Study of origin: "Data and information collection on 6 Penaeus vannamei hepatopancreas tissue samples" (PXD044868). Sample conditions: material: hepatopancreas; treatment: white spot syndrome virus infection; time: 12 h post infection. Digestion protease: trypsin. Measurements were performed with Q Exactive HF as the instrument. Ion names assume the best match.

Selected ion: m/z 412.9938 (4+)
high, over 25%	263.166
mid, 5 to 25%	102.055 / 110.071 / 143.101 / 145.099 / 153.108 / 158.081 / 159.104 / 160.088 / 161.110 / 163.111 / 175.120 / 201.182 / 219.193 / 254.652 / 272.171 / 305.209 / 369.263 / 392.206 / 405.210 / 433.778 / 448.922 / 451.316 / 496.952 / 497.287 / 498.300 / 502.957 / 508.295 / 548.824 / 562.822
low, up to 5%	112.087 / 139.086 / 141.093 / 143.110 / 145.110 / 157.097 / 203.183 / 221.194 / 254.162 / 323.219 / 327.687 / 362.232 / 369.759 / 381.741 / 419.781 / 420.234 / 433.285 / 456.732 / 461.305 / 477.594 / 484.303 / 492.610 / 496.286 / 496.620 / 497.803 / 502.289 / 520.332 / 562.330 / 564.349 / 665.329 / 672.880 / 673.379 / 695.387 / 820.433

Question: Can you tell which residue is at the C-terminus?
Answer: R = arginine.

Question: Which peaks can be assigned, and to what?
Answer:
175.120,y1
272.171,y2
263.166,y4^2
327.687,y5^2
392.206,y6^2
456.732,y7^2
369.263,b1^2
433.778,b2^2
498.300,b3^2
562.822,b4^2
254.162,y2-H2O
508.295,y4-NH3
254.652,y4-NH3^2
102.055,imm E
112.087,imm R-NH3
305.209,tag ion

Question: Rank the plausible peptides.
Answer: (+304.21)-K(+304.21)EEEPRPR [99%]

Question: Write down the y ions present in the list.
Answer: y1, y2, y4, y5, y6 and y7.

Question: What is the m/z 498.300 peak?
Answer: The ion b3^2 gives the peak at m/z 498.300; it corresponds to the first 3 residues (KEE), charge 2+.